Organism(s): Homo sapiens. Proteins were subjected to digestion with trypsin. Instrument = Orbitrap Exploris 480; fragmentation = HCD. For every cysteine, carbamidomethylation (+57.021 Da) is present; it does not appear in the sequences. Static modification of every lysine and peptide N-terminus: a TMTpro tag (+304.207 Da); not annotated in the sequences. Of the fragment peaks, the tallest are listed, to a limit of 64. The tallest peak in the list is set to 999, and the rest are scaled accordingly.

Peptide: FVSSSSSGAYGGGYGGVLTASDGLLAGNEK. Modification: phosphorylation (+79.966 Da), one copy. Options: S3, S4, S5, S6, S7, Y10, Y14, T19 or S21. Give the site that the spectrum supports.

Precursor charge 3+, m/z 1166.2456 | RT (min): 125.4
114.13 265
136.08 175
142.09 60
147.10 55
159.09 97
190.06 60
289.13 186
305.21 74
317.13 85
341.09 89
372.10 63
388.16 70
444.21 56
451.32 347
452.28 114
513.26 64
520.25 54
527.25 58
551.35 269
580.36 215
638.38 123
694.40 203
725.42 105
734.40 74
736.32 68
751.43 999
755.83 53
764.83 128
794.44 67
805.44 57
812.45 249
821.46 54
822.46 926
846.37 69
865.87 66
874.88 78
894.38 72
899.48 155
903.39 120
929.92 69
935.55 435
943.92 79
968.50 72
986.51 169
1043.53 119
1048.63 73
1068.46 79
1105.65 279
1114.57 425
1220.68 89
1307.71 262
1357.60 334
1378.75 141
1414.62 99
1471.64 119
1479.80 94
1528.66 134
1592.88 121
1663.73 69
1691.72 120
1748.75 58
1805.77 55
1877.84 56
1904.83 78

Y10 carries the modification: FVSSSSSGAY[Phospho]GGGYGGVLTASDGLLAGNEK. It is Y10, and not S7, that fits b7 at 986.51, b8 at 1043.53 and b9 at 1114.57. It is Y10, and not S6, that fits b6 at 899.48, b7 at 986.51 and b9 at 1114.57. Looking at b10 at 1357.60, b12 at 1471.64 and b13 at 1528.66, the match is with Y10, not with Y14.

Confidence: 0.99
Matched peaks: 136.08 (Imm-Y) | 305.21 (cleaved tag) | 372.10 (int. GAY[Phospho]) | 451.32 (y1) | 452.28 (b1) | 551.35 (b2) | 580.36 (y2) | 638.38 (b3) | 694.40 (y3) | 725.42 (b4) | 734.40 (y4-NH3) | 751.43 (y4) | 794.44 (b5-H2O) | 805.44 (y5-NH3) | 812.45 (b5) | 822.46 (y5) | 899.48 (b6) | 935.55 (y6) | 968.50 (b7-H2O) | 986.51 (b7) | 1043.53 (b8) | 1048.63 (y7) | 1105.65 (y8) | 1114.57 (b9) | 1220.68 (y9) | 1307.71 (y10) | 1357.60 (b10) | 1378.75 (y11) | 1414.62 (b11) | 1471.64 (b12) | 1479.80 (y12) | 1528.66 (b13) | 1592.88 (y13) | 1663.73 (a14) | 1691.72 (b14) | 1748.75 (b15) | 1805.77 (b16) | 1904.83 (b17)